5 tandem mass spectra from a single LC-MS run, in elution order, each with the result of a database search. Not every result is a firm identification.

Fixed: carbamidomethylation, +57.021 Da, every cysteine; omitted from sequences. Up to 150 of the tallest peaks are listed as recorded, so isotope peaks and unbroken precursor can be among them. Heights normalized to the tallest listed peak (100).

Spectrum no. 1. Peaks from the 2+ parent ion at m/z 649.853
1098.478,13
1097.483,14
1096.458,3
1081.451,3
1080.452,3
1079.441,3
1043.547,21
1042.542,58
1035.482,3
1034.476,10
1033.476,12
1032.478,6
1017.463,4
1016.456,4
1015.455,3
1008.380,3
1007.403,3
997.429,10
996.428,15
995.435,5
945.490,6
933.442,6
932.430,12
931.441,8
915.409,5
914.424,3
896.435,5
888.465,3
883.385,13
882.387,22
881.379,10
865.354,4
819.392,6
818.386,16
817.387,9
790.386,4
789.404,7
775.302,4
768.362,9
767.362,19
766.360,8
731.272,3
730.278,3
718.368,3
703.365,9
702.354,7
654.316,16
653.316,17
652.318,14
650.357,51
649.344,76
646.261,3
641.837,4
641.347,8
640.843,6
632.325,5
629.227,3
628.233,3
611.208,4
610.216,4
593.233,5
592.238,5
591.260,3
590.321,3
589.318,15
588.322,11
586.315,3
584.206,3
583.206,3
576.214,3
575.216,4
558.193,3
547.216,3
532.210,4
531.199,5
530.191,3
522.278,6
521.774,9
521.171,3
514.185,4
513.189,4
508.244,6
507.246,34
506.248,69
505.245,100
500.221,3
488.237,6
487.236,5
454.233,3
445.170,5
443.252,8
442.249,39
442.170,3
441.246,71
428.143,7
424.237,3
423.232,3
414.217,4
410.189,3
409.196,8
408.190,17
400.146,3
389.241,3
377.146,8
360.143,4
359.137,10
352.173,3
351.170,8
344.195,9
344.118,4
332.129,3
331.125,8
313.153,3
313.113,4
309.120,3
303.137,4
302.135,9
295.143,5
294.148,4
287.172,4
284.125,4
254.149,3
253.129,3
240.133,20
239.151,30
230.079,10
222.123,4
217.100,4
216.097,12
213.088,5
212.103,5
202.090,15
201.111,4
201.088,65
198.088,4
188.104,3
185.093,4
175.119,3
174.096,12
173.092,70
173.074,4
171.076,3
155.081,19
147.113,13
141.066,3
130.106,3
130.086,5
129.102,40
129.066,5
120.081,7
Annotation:
y1	147.113
y3	389.241
y5	589.318
y6	718.368
y7	789.404
y8	888.465
y9	945.490
y10	1042.542
y10++	521.774
y1-H2O	129.102
y1-NH3	130.086
y6-NH3++	351.170
b2-H2O	239.151
b2-NH3	240.133
precursor-H2O++	640.843
precursor-NH3++	641.347
y1-H2O 13C	130.106
y10++ 13C	522.278
y5 13C	590.321
y10 13C	1043.547
Peptide call: QKPGVAEAELEK (99%)
PTMs: none

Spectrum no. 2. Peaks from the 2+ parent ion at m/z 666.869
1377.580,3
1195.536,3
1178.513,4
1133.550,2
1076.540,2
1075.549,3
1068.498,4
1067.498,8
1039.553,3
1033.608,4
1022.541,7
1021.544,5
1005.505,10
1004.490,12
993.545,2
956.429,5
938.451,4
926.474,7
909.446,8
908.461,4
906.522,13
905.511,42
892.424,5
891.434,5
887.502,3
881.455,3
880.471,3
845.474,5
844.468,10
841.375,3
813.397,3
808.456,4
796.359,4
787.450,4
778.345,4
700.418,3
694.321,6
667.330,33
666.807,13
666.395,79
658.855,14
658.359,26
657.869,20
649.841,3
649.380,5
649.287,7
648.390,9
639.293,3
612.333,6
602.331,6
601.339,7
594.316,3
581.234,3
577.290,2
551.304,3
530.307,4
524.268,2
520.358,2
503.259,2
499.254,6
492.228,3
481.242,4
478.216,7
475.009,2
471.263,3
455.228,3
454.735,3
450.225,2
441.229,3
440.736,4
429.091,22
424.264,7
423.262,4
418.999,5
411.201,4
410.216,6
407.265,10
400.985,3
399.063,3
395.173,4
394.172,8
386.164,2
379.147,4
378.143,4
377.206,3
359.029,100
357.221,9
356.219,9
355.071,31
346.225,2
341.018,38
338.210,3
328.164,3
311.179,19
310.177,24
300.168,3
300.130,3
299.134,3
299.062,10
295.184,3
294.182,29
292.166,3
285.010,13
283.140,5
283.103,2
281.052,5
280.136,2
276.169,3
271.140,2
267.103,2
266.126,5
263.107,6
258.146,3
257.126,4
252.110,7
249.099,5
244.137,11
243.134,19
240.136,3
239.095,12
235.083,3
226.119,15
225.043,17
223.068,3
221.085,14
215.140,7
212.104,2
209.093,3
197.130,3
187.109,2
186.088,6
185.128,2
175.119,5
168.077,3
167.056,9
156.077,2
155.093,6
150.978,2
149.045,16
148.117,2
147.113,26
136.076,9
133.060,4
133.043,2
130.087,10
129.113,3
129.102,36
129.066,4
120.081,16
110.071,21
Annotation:
y1	147.113
y2	294.182
y3	407.265
y7	808.456
y8	905.511
y9	1033.608
b2	186.088
b3	300.130
b8	813.397
b9	926.474
b10	1039.553
y1-H2O	129.102
y1-NH3	130.087
y2-H2O	276.169
y8-H2O	887.502
b2-H2O	168.077
b3-NH3	283.103
b4-H2O	410.216
b4-NH3	411.201
b8-NH3	796.359
b9-H2O	908.461
b9-NH3	909.446
b9-H2O++	454.735
b9-NH3++	455.228
b10-H2O	1021.544
b10-NH3	1022.541
precursor-H2O++	657.869
precursor-NH3++	658.359
int PSN	299.134
int GNK	300.168
int PSNSI	499.254
int PSNSII	612.333
F immonium	120.081
y1 13C	148.117
y2 13C	295.184
precursor-NH3++ 13C	658.855
y8 13C	906.522
Peptide call: QGNKPSNSIIFK (99%)
PTMs: none

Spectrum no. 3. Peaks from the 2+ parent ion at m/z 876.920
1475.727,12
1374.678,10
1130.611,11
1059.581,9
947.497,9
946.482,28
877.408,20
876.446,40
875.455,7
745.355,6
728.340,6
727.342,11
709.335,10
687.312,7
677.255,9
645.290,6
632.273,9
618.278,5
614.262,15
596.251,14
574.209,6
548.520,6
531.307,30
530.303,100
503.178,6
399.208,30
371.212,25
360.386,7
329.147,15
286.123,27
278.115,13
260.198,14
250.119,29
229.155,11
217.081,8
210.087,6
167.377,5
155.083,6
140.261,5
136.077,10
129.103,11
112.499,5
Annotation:
y2	260.198
y9	946.482
y10	1059.581
y11	1130.611
y13	1374.678
y14	1475.727
b2	278.115
a2	250.119
Y immonium	136.077
Peptide call: NYTDEAIASDNDAIKL (90%)
PTMs: none

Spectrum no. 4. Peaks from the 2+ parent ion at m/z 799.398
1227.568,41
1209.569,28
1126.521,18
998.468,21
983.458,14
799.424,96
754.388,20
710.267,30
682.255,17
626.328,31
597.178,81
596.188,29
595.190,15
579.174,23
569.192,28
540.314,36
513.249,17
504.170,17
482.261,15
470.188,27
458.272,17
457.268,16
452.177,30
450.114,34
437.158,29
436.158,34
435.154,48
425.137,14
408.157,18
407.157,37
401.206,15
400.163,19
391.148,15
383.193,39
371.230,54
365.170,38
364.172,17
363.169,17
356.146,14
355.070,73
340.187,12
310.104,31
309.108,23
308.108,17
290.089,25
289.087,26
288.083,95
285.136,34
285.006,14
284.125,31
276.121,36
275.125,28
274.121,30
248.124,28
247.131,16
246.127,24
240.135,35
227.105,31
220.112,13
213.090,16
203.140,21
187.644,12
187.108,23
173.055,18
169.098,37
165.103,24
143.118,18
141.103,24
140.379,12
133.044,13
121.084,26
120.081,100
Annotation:
y2	203.140
y4	371.230
b2	285.136
b3	400.163
b4	513.249
b5	626.328
b6	754.388
b8	998.468
b9	1126.521
b10	1227.568
b10-H2O	1209.569
int PAA	240.135
F immonium	120.081
F immonium 13C	121.084
Peptide call: FHDLIQDEQTPAAL (99%)
PTMs: none

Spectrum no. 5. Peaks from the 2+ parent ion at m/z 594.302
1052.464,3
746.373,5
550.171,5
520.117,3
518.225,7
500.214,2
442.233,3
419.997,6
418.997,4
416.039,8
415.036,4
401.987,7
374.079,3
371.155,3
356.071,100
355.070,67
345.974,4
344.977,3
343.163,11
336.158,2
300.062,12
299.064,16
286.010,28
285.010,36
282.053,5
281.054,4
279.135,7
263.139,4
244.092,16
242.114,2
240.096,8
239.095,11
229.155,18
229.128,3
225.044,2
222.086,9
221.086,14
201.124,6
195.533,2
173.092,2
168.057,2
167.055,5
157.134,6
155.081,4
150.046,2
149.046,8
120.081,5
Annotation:
y2	229.155
y7	746.373
b2	244.092
b3	343.163
b4	442.233
F immonium	120.081
Peptide call: DQVVPGSEFPL (50%)

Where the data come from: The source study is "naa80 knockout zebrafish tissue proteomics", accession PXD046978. Sample organism: Danio rerio. Zebrafish carrying CRISPR knockout alleles of naa80, the actin N-terminal acetyltransferase, were used to test whether Naa80 acetylates actins in vivo. Skeletal muscle, heart and gut from wild-type, heterozygous and homozygous (two allele) adult fish were analysed by shotgun proteomics to read actin N-terminal acetylation status. The sample: material: gut; genotype: wild type. The protease used was trypsin. Mass spectrometer Orbitrap Exploris 480, fragmentation HCD.